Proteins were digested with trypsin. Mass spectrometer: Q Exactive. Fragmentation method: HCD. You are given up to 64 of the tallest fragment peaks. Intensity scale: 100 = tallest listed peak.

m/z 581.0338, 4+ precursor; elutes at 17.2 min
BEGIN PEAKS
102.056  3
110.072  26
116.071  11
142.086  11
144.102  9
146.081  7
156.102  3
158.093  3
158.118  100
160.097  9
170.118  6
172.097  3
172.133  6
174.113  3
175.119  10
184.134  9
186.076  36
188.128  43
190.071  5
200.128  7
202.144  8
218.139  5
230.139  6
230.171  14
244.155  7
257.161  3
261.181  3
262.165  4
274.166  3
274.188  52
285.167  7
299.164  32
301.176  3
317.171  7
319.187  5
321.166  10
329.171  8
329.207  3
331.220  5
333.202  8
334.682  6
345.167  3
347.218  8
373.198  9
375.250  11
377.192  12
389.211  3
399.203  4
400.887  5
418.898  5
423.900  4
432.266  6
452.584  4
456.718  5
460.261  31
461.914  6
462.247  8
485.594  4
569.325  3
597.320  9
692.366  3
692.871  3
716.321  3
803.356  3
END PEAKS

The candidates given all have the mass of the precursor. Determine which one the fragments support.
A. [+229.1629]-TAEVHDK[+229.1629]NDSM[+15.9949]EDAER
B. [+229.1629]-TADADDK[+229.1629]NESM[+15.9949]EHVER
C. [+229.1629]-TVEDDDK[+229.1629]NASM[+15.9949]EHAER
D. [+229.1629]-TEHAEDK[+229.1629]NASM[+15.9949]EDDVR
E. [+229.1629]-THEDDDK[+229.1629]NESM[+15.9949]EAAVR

Option D, [+229.1629]-TEHAEDK[+229.1629]NASM[+15.9949]EDDVR. Matching the b and y ions to the spectrum gives 2 for A, 2 for B, 2 for C, 14 for D and 5 for E.

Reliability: 99%
Assignments: 102.056 [Imm-E] | 110.072 [Imm-H] | 158.093 [y1-NH3] | 175.119 [y1] | 230.171 [whole tag] | 257.161 [y2-NH3] | 274.188 [y2] | 299.164 [b3 2+] | 331.220 [b1] | 334.682 [b4 2+] | 389.211 [y3] | 399.203 [b5 2+] | 423.900 [b7 3+] | 432.266 [a2] | 456.718 [b6 2+] | 460.261 [b2] | 461.914 [b8 3+] | 462.247 [b8 3+ isotope] | 485.594 [b9 3+] | 569.325 [a3] | 597.320 [b3] | 692.366 [b8 2+] | 692.871 [b8 2+ isotope] | 716.321 [y6-CH4SO] | 803.356 [y7-CH4SO]